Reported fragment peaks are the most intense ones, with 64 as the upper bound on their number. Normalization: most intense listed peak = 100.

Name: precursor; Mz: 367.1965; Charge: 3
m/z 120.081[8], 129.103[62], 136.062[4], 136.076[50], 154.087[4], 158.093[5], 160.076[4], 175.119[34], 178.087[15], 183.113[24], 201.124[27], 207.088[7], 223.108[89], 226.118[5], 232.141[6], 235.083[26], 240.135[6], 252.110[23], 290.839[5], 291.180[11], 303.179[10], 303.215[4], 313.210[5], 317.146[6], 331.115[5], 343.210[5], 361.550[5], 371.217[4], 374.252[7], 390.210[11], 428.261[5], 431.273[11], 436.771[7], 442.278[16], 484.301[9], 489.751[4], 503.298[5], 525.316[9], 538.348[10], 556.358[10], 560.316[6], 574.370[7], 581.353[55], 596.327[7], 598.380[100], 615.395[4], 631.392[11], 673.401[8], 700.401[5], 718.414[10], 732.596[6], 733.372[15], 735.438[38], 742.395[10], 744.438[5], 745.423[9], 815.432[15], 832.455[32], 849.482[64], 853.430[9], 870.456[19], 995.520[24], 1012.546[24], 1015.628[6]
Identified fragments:
175.119,y(1) +R
232.141,y(2) +G
598.380,y(5) +PIR
735.438,y(6) +H
849.482,y(7) +N
1012.546,y(8) +Y
158.093,y(1)-17
371.217,y(3)-17
484.301,y(4)-17
581.353,y(5)-17
291.180,y(5)-17^2
718.414,y(6)-17
832.455,y(7)-17
995.520,y(8)-17
223.108,a(2)
252.110,int(NH)
136.076,imm(Y)
First choice: SYNHPIRGR
Certainty: confident, 99%
PTMs: none | Molecular formula: C47H74N18O13 | Precursor mass error: -0.5 ppm | Share of listed intensity explained: 55% | Bonds covered: 6 of 8 | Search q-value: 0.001 | Protein: NAD kinase (NADK, O95544) | Organism: Homo sapiens | Order not shown by the fragments: P5-R7

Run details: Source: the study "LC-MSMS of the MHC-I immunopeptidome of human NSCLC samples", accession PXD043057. This one is from Homo sapiens. Keep in mind that nobody digested this sample with a protease before measuring it. Instrument of acquisition: orbitrap.